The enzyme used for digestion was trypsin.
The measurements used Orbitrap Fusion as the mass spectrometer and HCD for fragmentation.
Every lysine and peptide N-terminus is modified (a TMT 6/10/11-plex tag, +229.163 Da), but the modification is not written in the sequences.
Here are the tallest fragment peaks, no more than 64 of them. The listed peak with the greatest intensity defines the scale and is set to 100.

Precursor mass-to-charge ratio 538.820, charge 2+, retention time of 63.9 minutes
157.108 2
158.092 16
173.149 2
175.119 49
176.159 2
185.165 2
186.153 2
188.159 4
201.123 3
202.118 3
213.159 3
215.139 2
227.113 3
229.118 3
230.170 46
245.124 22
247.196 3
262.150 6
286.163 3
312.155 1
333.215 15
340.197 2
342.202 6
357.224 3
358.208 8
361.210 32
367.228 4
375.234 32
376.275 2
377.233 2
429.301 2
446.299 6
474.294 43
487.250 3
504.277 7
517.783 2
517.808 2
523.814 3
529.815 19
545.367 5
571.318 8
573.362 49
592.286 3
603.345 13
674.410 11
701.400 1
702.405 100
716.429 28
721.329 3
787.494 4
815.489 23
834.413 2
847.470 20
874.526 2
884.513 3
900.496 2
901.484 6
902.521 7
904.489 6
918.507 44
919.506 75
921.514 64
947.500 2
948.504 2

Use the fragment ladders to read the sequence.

The precursor sits at m/z 538.820 with charge 2+, so the neutral mass is 1075.625 Da.

y series (read from the C-terminus; start 19.018, water plus a proton):
y1 175.119: +156.101 = R
y2 262.150: +87.031 = S
y3 375.234: +113.084 = L/I
y4 504.277: +129.043 = E
y5 603.345: +99.068 = V
y6 716.429: +113.084 = L/I
Beyond the last y ion, up to the whole peptide (MH+): 360.20 = M with the terminal +229.16

Reading from the N-terminal end, the b series starts at a proton (1.007):
b1 361.210: +360.203 = M with the terminal +229.16
b2 474.294: +113.084 = L/I
b3 573.362: +99.068 = V
b4 702.405: +129.043 = E
b5 815.489: +113.084 = L/I
b6 902.521: +87.032 = S
Last b ion to MH+ minus water: 156.10 = R

The spectrum is assigned to MLVELSR, calculated mass 1075.626 Da. The mass differences alone cannot distinguish L from I.

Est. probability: 0.99
Interpreted peaks:
157.108  y1-H2O+
158.092  y1-NH3+
175.119  y1+
185.165  internal LV-CO
201.123  internal LS
213.159  internal LV
229.118  internal VE
230.170  cleaved tag
245.124  y2-NH3+
262.150  y2+
333.215  a1+
342.202  internal LVE
357.224  y3-H2O+
358.208  y3-NH3+
361.210  b1+
375.234  y3+
446.299  a2+
474.294  b2+
487.250  y4-NH3+
504.277  y4+
529.815  prec-H2O++
545.367  a3+
573.362  b3+
603.345  y5+
674.410  a4+
702.405  b4+
716.429  y6+
787.494  a5+
815.489  b5+
874.526  a6+
884.513  b6-H2O+
902.521  b6+